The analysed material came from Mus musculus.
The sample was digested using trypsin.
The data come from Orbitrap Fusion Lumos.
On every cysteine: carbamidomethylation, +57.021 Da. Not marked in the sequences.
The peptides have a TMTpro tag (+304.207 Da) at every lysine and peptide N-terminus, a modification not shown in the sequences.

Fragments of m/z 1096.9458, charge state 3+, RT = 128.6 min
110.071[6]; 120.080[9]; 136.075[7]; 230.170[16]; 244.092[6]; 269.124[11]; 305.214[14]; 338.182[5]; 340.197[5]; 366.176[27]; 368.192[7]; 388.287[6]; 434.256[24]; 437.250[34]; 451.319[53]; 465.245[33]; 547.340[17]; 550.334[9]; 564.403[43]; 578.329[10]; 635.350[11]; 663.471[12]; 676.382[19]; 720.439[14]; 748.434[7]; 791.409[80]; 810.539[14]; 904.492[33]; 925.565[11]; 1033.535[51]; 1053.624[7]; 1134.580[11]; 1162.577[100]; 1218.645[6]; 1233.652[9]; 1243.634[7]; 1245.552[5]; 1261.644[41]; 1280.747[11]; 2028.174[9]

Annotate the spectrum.
imm(F) 120.080, internal QD 244.092, internal PGN 269.124, intact tag 305.214, internal PPGN 366.176, internal PGNV 368.192, b1 434.256, y1 451.319, internal PPGNV 465.245, b2 547.340, y2 564.403, internal PPGNVL 578.329, y3 663.471, b3 676.382, b4 791.409, y4 810.539, b5 904.492, y5 925.565, b6 1033.535, y6 1053.624, a7 1134.580, b7 1162.577, a8 1233.652, b8-H2O 1243.634, b8 1261.644, y9 1280.747, y17 2028.174

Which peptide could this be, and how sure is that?
ELEDLEEVPPGNVLGIGGLQDFVLK
Reliability: 0.99